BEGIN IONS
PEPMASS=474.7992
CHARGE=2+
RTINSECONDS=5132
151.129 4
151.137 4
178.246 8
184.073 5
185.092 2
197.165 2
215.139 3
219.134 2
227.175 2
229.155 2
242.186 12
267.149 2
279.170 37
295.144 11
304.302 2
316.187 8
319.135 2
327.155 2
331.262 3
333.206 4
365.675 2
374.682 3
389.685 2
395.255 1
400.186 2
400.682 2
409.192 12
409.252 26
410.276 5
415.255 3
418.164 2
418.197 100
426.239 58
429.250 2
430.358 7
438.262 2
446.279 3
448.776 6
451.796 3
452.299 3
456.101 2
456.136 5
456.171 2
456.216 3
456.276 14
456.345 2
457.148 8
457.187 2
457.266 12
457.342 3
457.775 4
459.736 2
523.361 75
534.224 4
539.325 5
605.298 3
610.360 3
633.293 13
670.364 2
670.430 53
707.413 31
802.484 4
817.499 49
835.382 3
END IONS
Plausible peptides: {"KLPAIFFL": "tentative, 50%", "KLPALFFL": "tentative, 50%"}
These differ only by I and L, which have the same mass.
Identified fragments for the first candidate: 242.186 [b2], 267.149 [int FF-CO], 279.170 [y2], 295.144 [int FF], 409.252 [b7++], 410.276 [b4], 426.239 [y3], 429.250 [int PAIF], 523.361 [b5], 539.325 [y4], 610.360 [y5], 670.430 [b6], 707.413 [y6], 817.499 [b7]

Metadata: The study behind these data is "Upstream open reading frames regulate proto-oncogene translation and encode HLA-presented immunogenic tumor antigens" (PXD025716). The sample under study is from Homo sapiens. Sample conditions: material: CD34-enriched hematopoietic progenitor cells from mobilized blood; clinical group: benign (no hematological malignancy); extract: HLA class I peptides (W6/32 immunoaffinity); method: nano-LC-MS/MS, Orbitrap Fusion Lumos, CID, positive. Sample preparation did not include digestion with a protease. These are CID spectra.